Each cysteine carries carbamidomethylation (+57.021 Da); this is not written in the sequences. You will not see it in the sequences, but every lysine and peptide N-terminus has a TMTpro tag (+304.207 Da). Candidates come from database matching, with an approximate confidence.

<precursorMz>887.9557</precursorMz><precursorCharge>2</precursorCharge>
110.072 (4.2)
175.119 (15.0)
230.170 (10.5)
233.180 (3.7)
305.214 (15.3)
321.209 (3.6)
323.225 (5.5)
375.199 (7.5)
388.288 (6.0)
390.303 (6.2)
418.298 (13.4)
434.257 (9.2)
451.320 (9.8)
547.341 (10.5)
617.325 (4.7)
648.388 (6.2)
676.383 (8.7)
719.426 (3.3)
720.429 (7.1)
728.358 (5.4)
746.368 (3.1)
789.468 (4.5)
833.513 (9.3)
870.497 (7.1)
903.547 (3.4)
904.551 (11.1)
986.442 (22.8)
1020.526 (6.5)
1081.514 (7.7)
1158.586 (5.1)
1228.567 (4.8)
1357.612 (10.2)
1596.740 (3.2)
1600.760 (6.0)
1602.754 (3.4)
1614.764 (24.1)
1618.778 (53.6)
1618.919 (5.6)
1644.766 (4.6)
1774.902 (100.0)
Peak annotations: y1 (175.119); intact tag (305.214); y3 (375.199); a1 (390.303); b1 (418.298); b2 (547.341); y5 (617.325); a3 (648.388); b3 (676.383); y6-H2O (728.358); y6 (746.368); b4 (789.468); y8 (986.442); y9-H2O (1081.514); b7 (1158.586); y10 (1228.567); y11 (1357.612); prec (1774.902)
Ranked matches:
1) IEELE[Dehydrated]EELEAER (0.25)
2) IEELEE[Dehydrated]ELEAER (0.25)
3) IEELEE[Dehydrated]EIEAER (0.25)
4) IEELEEE[Dehydrated]LEAER (0.10)
Neutral mass: 1773.897 Da

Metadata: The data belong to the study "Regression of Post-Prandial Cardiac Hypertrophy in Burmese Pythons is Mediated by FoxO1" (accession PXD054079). Sample species: Python bivittatus. Sample conditions: material: heart ventricle tissue; mixed: pooled feeding timepoints (TMT multiplex). Cleaved with trypsin. The mass spectrometer used for acquisition was Q Exactive HF-X. Multiply charged fragments may be listed at their singly charged m/z, since the data were charge-deconvoluted.